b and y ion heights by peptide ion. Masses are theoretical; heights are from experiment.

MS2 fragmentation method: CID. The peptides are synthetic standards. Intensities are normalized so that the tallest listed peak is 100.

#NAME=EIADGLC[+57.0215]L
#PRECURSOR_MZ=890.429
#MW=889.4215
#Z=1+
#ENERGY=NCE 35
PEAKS
292.133 | 32 = y2
314.171 | 1 = b3
405.217 | 6 = y3
429.198 | 7 = b4
462.238 | 8 = y4
486.219 | 16 = b5
577.265 | 41 = y5
599.304 | 100 = b6
648.302 | 73 = y6
759.334 | 89 = b7
761.386 | 1 = y7

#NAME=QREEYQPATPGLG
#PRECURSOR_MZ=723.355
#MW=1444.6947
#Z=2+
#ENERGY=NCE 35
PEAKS
246.145 | 1 = y3
343.198 | 63 = y4
444.245 | 12 = y5
543.252 | 4 = b4
552.259 | 5 = b9^2+
600.786 | 1 = b10^2+
612.335 | 65 = y7
629.297 | 6 = b11^2+
685.839 | 50 = b12^2+
706.315 | 12 = b5
740.394 | 5 = y8
834.374 | 73 = b6
903.457 | 2 = y9
1002.464 | 15 = b8
1103.512 | 100 = b9
1161.542 | 1 = y11

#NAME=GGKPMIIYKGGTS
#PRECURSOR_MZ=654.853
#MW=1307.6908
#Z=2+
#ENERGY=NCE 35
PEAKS
243.145 | 5 = b3
340.198 | 2 = b4
430.739 | 2 = b8^2+
449.235 | 8 = y5
471.238 | 6 = b5
485.257 | 5 = y9^2+
494.786 | 2 = b9^2+
523.297 | 2 = b10^2+
533.784 | 9 = y10^2+
551.807 | 2 = b11^2+
584.323 | 22 = b6
597.831 | 16 = y11^2+
602.331 | 11 = b12^2+
612.299 | 23 = y6
626.342 | 22 = y12^2+
697.407 | 19 = b7
725.383 | 28 = y7
838.467 | 13 = y8
860.470 | 11 = b8
969.507 | 6 = y9
988.565 | 6 = b9
1066.560 | 100 = y10
1102.608 | 1 = b11

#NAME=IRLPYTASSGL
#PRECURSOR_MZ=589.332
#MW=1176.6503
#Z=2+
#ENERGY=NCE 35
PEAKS
189.123 | 17 = y2
270.192 | 27 = b2
276.155 | 27 = y3
322.200 | 2 = b5^2+
363.187 | 31 = y4
383.277 | 34 = b3
408.242 | 12 = b7^2+
434.225 | 25 = y5
451.758 | 20 = b8^2+
480.329 | 16 = b4
495.274 | 35 = b9^2+
523.785 | 100 = b10^2+
532.790 | 30 = y10^2+
535.272 | 63 = y6
643.393 | 58 = b5
698.336 | 16 = y7
744.440 | 36 = b6
795.388 | 35 = y8
815.477 | 87 = b7
902.509 | 65 = b8
908.472 | 40 = y9
989.541 | 45 = b9
1046.563 | 18 = b10
1064.573 | 9 = y10

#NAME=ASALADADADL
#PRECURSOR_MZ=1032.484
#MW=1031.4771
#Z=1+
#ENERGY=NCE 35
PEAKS
343.198 | 1 = b4
414.235 | 5 = b5
504.230 | 1 = y5
529.262 | 10 = b6
600.299 | 16 = b7
619.257 | 5 = y6
690.294 | 8 = y7
715.326 | 31 = b8
786.363 | 44 = b9
803.378 | 7 = y8
874.415 | 6 = y9
901.390 | 100 = b10

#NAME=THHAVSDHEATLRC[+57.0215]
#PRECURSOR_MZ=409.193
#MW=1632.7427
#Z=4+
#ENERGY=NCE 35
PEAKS
179.048 | 5 = y1
188.590 | 3 = b3^2+
224.109 | 6 = b4^2+
239.114 | 11 = b2
273.643 | 23 = b5^2+
275.144 | 9 = y4^2+
296.145 | 17 = y7^3+
310.663 | 2 = y5^2+
317.159 | 2 = b6^2+
335.150 | 19 = y2
338.818 | 100 = b9^3+
362.497 | 75 = b10^3+
374.672 | 7 = b7^2+
375.184 | 7 = y6^2+
376.173 | 19 = b3
396.521 | 12 = y10^3+
420.200 | 5 = y11^3+
443.714 | 34 = y7^2+
447.210 | 15 = b4
448.234 | 23 = y3
465.886 | 6 = y12^3+
485.908 | 8 = b13^3+
501.227 | 4 = y8^2+
507.723 | 12 = b9^2+
511.572 | 41 = y13^3+
543.242 | 6 = b10^2+
544.743 | 71 = y9^2+
549.281 | 55 = y4
594.277 | 13 = y10^2+
620.318 | 42 = y5
629.796 | 5 = y11^2+
650.307 | 1 = b12^2+
748.337 | 6 = b7
749.361 | 8 = y6